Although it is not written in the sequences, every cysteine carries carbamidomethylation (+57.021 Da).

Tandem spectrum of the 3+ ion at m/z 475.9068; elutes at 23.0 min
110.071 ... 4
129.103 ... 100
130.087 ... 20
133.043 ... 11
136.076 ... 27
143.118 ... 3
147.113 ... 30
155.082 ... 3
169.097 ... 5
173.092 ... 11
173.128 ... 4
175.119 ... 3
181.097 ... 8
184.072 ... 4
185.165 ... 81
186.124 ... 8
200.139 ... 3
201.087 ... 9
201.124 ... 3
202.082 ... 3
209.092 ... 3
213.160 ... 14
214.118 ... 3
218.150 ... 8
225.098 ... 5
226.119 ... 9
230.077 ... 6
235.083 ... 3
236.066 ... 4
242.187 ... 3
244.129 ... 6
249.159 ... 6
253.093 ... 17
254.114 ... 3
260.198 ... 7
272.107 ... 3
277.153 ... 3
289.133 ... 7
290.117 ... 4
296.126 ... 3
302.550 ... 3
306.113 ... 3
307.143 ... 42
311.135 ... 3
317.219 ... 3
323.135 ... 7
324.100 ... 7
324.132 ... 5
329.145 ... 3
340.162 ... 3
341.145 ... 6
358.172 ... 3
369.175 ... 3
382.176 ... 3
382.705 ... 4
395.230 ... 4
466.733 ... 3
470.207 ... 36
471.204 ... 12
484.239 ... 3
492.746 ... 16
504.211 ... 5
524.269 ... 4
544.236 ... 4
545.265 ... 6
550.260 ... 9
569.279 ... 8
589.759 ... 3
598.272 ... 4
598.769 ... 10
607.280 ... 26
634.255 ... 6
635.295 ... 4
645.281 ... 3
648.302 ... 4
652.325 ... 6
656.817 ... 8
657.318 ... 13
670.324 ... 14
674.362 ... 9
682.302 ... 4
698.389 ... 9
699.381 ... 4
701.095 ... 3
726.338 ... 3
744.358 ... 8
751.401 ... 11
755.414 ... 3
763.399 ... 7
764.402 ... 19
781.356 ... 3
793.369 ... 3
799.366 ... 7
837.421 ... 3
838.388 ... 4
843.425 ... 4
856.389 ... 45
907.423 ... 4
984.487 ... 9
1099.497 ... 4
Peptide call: LVNDKGETVYCK, 99%
Modifications: only the fixed ones
Elemental formula: C61H100N16O21S
Calculated monoisotopic mass: 1424.6970 Da
Intensity explained: 63%
Cleavages seen: 11 of 11
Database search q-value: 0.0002
Taxon: Tenebrio molitor
Precursor neutral mass: 1424.699 Da
Order taken from the database: none
Peak identities:
129.103 y(1)-18
130.087 y(1)-17
133.043 imm. C(cam)
136.076 imm. Y
147.113 y(1)
173.128 int TV-28
185.165 a(2)
186.124 int KG
201.124 int TV
202.082 int ND-28
213.160 b(2)
214.118 int VN
230.077 int ND
244.129 int DK
277.153 b(5)-17^2
289.133 y(2)-18
290.117 y(2)-17
307.143 y(2)
324.100 int YC
329.145 int VND
358.172 int NDK
470.207 y(3)
492.746 y(8)^2
550.260 y(9)^2
569.279 y(4)
598.272 y(10)-18^2
598.769 y(10)-17^2
607.280 y(10)^2
648.302 y(11)-17^2
656.817 y(11)^2
670.324 y(5)
781.356 y(6)-18
799.366 y(6)
856.389 y(7)
984.487 y(8)

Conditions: This sample is of Tenebrio molitor origin. Recorded for this sample: material: ovary; time: 1 days post-eclosion. The proteins had been digested by trypsin. Spectra from Q Exactive HF, fragmentation method HCD.